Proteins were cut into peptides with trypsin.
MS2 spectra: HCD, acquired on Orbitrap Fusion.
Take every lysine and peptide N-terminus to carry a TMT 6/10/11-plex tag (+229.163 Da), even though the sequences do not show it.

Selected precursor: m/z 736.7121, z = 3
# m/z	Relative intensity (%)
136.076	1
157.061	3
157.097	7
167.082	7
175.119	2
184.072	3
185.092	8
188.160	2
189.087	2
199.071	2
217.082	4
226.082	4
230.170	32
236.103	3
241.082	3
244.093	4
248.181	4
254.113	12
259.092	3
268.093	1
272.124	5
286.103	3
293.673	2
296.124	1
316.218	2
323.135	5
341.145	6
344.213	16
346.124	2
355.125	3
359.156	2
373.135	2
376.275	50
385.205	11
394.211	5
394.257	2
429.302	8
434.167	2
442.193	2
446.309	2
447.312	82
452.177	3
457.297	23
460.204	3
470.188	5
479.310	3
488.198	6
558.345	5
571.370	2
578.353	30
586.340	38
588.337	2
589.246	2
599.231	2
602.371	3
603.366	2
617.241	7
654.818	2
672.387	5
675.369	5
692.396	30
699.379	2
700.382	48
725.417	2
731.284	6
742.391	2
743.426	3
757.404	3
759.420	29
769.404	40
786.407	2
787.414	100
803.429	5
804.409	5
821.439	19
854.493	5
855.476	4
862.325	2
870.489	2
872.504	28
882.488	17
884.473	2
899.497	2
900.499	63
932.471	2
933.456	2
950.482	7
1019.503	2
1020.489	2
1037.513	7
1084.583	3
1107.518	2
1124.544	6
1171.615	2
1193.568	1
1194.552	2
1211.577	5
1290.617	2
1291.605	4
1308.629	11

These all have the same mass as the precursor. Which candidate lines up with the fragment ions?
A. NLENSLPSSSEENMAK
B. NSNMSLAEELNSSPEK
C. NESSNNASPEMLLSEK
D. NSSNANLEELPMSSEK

Chosen: A (NLENSLPSSSEENMAK). b and y ions with a match: 19 for A, 3 for B, 3 for C and 2 for D.

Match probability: 0.99
Peak identities: y1 +K 376.275, y2 +A 447.312, y3 +M 578.353, y4 +N 692.396, y5 +E 821.439, y6 +E 950.482, y7 +S 1037.513, y8 +S 1124.544, y9 +S 1211.577, y10 +P 1308.629, y10++ 654.818, b1 +N 344.213, b2 +L 457.297, b3 +E 586.340, b4 +N 700.382, b5 +S 787.414, b6 +L 900.499, b8 +PS 1084.583, b9 +S 1171.615, y4-NH3 675.369, y5-H2O 803.429, y5-NH3 804.409, y6-H2O 932.471, y6-NH3 933.456, y7-H2O 1019.503, y7-NH3 1020.489, y8-NH3 1107.518, y9-H2O 1193.568, y9-NH3 1194.552, y10-H2O 1290.617, y10-NH3 1291.605, b5-H2O 769.404, b6-H2O 882.488, a1 316.218, a2 429.302, a3 558.345, a4 672.387, a5 759.420, a6 872.504, int PS-CO 157.097, int PS-H2O 167.082, int PS 185.092, int SE-CO 189.087, int SE-H2O 199.071, int SE 217.082, int EN-H2O 226.082, int EE-H2O 241.082, int EN 244.093, int PSS-H2O 254.113, int EE 259.092, int PSS 272.124, int SEE 346.124, int EEN-H2O 355.125, int PSSS 359.156, int EEN 373.135, int SLPS 385.205, int PSSSE 488.198, int PSSSEE 617.241, tag ion 230.170